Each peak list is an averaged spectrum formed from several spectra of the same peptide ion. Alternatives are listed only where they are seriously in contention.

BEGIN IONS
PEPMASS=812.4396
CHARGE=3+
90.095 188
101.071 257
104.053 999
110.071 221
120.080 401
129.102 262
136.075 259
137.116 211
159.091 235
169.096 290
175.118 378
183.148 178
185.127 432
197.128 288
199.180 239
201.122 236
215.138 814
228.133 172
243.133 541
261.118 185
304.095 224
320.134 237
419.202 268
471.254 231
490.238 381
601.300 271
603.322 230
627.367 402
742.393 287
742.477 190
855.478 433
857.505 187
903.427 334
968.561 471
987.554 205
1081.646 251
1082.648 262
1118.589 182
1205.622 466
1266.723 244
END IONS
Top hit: Q(-17.03)AHVALQGDLNALLPALQQPLNQ (confidence 0.90)
PTMs: cyclisation to pyroglutamate on Q1
Intensity explained: 21%
Bond coverage: 8 of 22
Residues the ladder does not order: Q1-H3, Q7-D9, L10-A12, L13-Q19, P20-L21, N22-Q23
Ion assignments: 101.07 (imm Q) | 110.07 (imm H) | 261.12 (y2) | 320.13 (b3) | 419.20 (b4) | 471.25 (y4) | 490.24 (b5) | 601.30 (b12^2) | 603.32 (b6) | 903.43 (b9)

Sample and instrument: Species of origin: Escherichia coli. The spectra were recorded with HCD fragmentation.